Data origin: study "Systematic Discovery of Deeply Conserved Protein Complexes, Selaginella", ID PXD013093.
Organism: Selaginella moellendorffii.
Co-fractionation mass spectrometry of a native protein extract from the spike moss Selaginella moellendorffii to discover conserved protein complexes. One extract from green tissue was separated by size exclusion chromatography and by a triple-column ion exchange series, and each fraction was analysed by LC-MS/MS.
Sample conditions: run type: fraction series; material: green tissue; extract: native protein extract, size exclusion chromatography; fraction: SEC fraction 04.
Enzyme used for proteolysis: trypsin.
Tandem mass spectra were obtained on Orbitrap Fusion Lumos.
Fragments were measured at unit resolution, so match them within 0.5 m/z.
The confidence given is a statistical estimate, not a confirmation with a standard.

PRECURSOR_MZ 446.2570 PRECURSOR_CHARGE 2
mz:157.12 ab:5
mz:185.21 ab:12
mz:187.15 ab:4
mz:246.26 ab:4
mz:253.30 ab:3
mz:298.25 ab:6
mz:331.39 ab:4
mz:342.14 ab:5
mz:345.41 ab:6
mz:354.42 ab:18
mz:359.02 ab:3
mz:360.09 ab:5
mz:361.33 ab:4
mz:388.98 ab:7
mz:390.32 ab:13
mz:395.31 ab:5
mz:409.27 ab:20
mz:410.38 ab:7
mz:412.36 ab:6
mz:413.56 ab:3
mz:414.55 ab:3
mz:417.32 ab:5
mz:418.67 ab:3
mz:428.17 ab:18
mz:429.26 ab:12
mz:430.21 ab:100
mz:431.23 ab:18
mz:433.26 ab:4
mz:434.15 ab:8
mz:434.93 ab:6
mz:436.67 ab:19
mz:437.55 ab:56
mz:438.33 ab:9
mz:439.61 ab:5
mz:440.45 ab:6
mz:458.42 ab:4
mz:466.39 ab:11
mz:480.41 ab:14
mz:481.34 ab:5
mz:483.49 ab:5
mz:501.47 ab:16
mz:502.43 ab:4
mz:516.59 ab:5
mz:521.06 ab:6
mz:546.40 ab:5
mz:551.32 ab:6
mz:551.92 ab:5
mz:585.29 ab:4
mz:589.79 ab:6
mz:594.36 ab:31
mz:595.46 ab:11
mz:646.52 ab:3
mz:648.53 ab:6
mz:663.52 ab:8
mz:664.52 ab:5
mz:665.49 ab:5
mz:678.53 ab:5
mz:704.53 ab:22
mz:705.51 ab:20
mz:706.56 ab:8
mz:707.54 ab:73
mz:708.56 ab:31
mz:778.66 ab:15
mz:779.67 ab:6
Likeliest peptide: IALNAYAR - near certain, 99%
Chemical formula: C40H66N12O11; Precursor error: +2.3 ppm; Bond coverage: 6 of 7; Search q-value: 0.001; Stretches of unproven order: A7-R8
Fragment ions:
185.21  b2
246.26  y2
298.25  b3
354.42  y6(2+)
395.31  b4-17
409.27  y3
410.38  y3 iso1
412.36  b4
437.55  prec-18(2+)
466.39  b5-17
480.41  y4
481.34  y4 iso1
483.49  b5
594.36  y5
595.46  y5 iso1
646.52  b6
707.54  y6
708.56  y6 iso1
778.66  y7
779.67  y7 iso1